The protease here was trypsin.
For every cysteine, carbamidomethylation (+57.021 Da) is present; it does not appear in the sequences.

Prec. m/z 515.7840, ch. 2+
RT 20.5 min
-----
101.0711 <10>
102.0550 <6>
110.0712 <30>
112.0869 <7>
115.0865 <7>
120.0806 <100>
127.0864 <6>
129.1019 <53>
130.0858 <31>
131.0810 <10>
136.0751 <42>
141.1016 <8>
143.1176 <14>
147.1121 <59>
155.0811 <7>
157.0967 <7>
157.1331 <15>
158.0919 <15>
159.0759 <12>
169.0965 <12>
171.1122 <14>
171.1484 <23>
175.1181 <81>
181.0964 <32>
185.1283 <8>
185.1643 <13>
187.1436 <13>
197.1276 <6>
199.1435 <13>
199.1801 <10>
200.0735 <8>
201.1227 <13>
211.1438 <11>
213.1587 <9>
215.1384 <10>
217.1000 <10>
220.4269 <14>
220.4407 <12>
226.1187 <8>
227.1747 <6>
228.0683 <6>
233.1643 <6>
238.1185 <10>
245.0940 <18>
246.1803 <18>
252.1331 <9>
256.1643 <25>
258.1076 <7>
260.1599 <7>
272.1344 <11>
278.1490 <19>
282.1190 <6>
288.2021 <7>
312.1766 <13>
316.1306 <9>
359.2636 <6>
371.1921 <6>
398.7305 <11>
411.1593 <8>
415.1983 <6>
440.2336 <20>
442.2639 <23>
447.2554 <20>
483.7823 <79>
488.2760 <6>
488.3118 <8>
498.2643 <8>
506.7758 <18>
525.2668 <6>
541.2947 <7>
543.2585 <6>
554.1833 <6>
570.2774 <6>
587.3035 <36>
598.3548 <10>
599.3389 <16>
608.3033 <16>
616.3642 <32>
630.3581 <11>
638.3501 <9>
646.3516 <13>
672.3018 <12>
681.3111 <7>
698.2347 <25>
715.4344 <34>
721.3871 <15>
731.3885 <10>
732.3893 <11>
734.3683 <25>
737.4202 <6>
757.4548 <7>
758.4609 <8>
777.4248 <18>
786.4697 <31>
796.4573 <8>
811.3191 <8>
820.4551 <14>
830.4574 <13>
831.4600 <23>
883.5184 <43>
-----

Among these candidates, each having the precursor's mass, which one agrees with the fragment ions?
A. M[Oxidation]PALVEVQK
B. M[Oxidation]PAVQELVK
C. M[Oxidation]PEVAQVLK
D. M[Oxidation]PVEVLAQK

B: M[Oxidation]PAVQELVK.

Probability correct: 0.99
Ions assigned:
mz,ion
147.1121,y1
246.1803,y2
359.2636,y3
488.3118,y4
616.3642,y5
715.4344,y6
786.4697,y7
883.5184,y8
442.2639,y8 2+
245.0940,b2
316.1306,b3
415.1983,b4
543.2585,b5
672.3018,b6
129.1019,y1-H2O
130.0858,y1-NH3
598.3548,y5-H2O
599.3389,y5-NH3
181.0964,b2-CH4SO
252.1331,b3-CH4SO
608.3033,b6-CH4SO
721.3871,b7-CH4SO
820.4551,b8-CH4SO
217.1000,a2
483.7823,p-CH4SO 2+
506.7758,p-H2O 2+
371.1921,int. QEL
525.2668,int. PAVQE
638.3501,int. PAVQEL
101.0711,Q immonium
102.0550,E immonium